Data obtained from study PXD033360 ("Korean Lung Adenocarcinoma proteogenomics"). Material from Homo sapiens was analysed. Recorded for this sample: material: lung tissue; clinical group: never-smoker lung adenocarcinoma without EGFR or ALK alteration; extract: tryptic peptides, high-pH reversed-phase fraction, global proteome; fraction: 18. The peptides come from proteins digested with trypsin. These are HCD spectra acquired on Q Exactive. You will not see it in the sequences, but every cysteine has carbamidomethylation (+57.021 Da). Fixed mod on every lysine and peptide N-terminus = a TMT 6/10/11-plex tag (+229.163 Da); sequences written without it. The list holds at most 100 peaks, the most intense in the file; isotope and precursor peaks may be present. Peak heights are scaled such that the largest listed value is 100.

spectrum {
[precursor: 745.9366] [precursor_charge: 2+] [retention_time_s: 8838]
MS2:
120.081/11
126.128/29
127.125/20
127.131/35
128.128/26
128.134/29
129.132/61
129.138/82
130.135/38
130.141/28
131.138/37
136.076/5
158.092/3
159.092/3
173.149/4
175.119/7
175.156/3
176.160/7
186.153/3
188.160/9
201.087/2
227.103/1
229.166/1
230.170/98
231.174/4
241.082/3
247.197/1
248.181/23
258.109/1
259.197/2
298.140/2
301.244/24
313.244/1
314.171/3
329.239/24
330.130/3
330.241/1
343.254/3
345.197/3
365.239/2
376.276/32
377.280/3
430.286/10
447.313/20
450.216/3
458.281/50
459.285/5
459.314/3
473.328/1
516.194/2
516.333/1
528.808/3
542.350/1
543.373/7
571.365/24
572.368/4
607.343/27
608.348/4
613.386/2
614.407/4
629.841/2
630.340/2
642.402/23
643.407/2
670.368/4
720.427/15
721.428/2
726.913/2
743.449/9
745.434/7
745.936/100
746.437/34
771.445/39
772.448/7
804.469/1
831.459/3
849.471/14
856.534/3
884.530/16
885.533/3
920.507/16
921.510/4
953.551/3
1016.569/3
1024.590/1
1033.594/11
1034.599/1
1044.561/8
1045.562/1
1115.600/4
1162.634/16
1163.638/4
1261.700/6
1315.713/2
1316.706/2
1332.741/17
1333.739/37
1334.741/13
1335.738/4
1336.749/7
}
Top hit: VELAEICAK
Estimated confidence: 0.99
Alternatives: none in contention
PTMs: only the fixed ones
Chemical formula: C60[13C]8H117N13[15N]2O19S
Mass error: +0.4 ppm
Organism: Homo sapiens
Observed mass: 1489.859 Da
Explained peaks: 126.128: reporter ion, 127.125: reporter ion, 127.131: reporter ion, 128.128: reporter ion, 128.134: reporter ion, 129.132: reporter ion, 129.138: reporter ion, 130.135: reporter ion, 130.141: reporter ion, 131.138: reporter ion, 201.087: int AE, 230.170: tag ion, 231.174: tag ion iso1, 301.244: a1, 314.171: int ELA, 329.239: b1, 330.241: b1 iso1, 376.276: y1, 377.280: y1 iso1, 430.286: a2, 447.313: y2, 458.281: b2, 459.285: b2 iso1, 543.373: a3, 571.365: b3, 572.368: b3 iso1, 607.343: y3, 608.348: y3 iso1, 614.407: a4, 642.402: b4, 643.407: b4 iso1, 720.427: y4, 721.428: y4 iso1, 743.449: a5, 745.936: p++, 746.437: p++ iso1, 771.445: b5, 772.448: b5 iso1, 831.459: y5-H2O, 849.471: y5, 856.534: a6, 884.530: b6, 885.533: b6 iso1, 920.507: y6, 921.510: y6 iso1, 1016.569: y7-NH3, 1033.594: y7, 1034.599: y7 iso1, 1044.561: b7, 1045.562: b7 iso1, 1115.600: b8, 1162.634: y8, 1163.638: y8 iso1